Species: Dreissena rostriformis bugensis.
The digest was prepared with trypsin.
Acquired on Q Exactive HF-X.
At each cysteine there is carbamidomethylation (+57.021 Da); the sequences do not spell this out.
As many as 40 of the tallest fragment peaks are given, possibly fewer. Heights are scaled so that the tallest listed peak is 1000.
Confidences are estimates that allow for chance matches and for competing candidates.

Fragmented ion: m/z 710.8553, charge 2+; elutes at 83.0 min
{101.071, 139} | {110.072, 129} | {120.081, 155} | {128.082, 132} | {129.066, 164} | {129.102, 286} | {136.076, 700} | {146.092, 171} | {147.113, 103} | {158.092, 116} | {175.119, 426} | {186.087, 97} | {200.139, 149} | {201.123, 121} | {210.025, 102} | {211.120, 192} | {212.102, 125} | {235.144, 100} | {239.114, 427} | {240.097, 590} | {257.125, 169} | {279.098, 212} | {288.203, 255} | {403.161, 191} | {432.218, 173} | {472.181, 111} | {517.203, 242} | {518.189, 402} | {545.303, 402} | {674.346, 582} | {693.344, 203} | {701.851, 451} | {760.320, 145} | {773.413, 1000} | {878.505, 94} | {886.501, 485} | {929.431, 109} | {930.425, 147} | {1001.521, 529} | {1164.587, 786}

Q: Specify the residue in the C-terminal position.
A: R, arginine.

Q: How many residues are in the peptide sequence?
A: The peptide is 11 residues long.

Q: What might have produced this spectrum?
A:
* QQYDIVELQER (99%)

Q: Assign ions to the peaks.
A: a1 101.071, imm. Y 136.076, y1-17 158.092, y1 175.119, b2-18 239.114, b2-17 240.097, b2 257.125, internal YD 279.098, b3-17 403.161, y3 432.218, b4-18 517.203, b4-17 518.189, y4 545.303, y5 674.346, precursor-18(2+) 701.851, y6 773.413, y7 886.501, y8 1001.521, y9 1164.587